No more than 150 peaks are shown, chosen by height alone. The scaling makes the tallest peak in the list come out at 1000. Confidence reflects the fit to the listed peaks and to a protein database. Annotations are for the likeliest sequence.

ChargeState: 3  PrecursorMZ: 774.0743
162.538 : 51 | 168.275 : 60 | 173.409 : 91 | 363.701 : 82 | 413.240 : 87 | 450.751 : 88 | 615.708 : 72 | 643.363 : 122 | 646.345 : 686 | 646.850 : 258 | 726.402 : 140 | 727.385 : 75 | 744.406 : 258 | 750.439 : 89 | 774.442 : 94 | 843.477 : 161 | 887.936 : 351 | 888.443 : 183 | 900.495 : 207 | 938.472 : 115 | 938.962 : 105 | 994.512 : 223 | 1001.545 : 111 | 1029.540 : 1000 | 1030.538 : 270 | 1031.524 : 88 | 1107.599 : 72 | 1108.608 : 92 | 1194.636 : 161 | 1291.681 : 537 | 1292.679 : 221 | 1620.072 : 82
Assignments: y6 750.439 | y8 994.512 | y9 1107.599 | y10 1194.636 | y11 1291.681 | y11++ 646.345 | b5 643.363 | b6 744.406 | b7 843.477 | b8 900.495 | b8++ 450.751 | b9 1029.540 | b6-H2O 726.402 | b6-NH3 727.385 | b6-H2O++ 363.701 | b7-H2O++ 413.240 | a9 1001.545 | y11++ isotope 646.850 | b9 isotope 1030.538 | y9 isotope 1108.608 | y11 isotope 1292.679
Candidates, best first:
1) RFQ(+0.98)PITVGEPSIEDTFEILK (85%)
PTMs: deamidation on Q3 | Elemental formula: C106H166N24O34 | Calculated mass: 2319.1998 Da | Precursor mass error: +0.5 ppm | Share of listed intensity explained: 79% | Bond coverage: 9 of 19 | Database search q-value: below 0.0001 | Protein match: ATP-dependent Clp protease ATP-binding subunit ClpC1 (clpC1, A0A0D8FUM5) | Position in protein: 353-372 | Taxon: Ferrimicrobium acidiphilum

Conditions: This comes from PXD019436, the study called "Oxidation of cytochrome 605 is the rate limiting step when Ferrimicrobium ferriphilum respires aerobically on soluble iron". The sample under study is from Ferrimicrobium acidiphilum DSM 19497. Conditions of this sample: strain: DSM 19497; material: cells. Enzymatic digestion was performed using trypsin. Data were collected with HCD fragmentation on Orbitrap Fusion.